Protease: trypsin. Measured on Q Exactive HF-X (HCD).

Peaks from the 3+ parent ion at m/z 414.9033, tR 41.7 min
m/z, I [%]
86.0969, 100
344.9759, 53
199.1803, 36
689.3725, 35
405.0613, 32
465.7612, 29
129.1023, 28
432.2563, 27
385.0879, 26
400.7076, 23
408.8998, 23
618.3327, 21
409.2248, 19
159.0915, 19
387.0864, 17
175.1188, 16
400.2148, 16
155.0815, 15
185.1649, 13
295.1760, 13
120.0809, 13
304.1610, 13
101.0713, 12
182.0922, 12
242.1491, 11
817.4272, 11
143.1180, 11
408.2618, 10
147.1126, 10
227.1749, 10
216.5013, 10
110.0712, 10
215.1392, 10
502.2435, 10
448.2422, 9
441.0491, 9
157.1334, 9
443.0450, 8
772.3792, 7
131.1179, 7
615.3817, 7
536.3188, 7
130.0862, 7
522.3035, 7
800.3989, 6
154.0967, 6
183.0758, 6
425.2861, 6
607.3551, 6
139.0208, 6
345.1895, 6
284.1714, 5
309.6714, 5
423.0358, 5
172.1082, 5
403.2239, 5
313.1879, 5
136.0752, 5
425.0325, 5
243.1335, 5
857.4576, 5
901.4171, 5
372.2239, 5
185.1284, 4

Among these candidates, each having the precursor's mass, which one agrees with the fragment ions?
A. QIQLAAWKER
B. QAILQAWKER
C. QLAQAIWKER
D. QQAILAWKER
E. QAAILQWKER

Option B. Number of matched b and y ions: 8 for A, 11 for B, 8 for C, 7 for D and 6 for E.

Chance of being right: 99%
Ion assignments: 86.0969 imm. L/I, 101.0713 a1, 157.1334 internal AI-28, 159.0915 imm. W, 172.1082 a2, 175.1188 y1, 182.0922 b2-18, 183.0758 b2-17, 185.1284 internal AI, 199.1803 internal IL-28, 227.1749 internal IL, 242.1491 internal LQ, 295.1760 b3-18, 304.1610 y2, 309.6714 y4^2+, 313.1879 b3, 345.1895 y5^2+, 400.2148 y6-18^2+, 400.7076 y6-17^2+, 408.2618 b4-18, 408.8998 precursor-18^3+, 432.2563 y3, 465.7612 y7^2+, 522.3035 y8^2+, 536.3188 b5-18, 607.3551 b6-18, 618.3327 y4, 689.3725 y5, 800.3989 y6-17, 817.4272 y6